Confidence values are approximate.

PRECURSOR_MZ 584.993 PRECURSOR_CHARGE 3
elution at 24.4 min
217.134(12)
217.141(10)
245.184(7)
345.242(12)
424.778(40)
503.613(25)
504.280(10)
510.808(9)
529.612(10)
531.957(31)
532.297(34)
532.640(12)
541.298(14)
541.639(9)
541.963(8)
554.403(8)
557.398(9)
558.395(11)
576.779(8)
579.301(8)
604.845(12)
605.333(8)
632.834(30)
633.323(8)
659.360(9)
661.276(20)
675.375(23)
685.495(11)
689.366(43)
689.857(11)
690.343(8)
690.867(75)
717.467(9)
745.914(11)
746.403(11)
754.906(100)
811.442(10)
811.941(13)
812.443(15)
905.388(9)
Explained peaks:
245.184 y2 +LL
557.398 y5 +KAL
685.495 y6 +K
424.778 y7 2+ +Y
510.808 y9 2+ +GD
604.845 y11 2+ +TS
690.867 y13 2+ +GD
503.613 y14 3+ +K
905.388 b9
754.906 b14 2+
811.442 b15 2+ +L
745.914 y14-H2O 2+
746.403 y14-NH3 2+
217.134 a2
579.301 parent-NH3 3+
811.941 b15 2+ isotope
812.443 b15 2+ 2nd isotope
Peptide: MIKGDTSGDYKKALLL
Assignment confidence: confident
Close rivals: none
Modifications: none
Formula: C78H133N19O24S
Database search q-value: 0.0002
Source protein: Annexin A5 (Anxa5, P48036)
Residues: 297-312
Species: Mus musculus
Neutral mass: 1751.957 Da

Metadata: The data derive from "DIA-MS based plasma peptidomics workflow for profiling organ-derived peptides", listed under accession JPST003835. The sample was taken from Mus musculus. No digest: the peptides were measured without adding a protease. Acquired on timsTOF HT.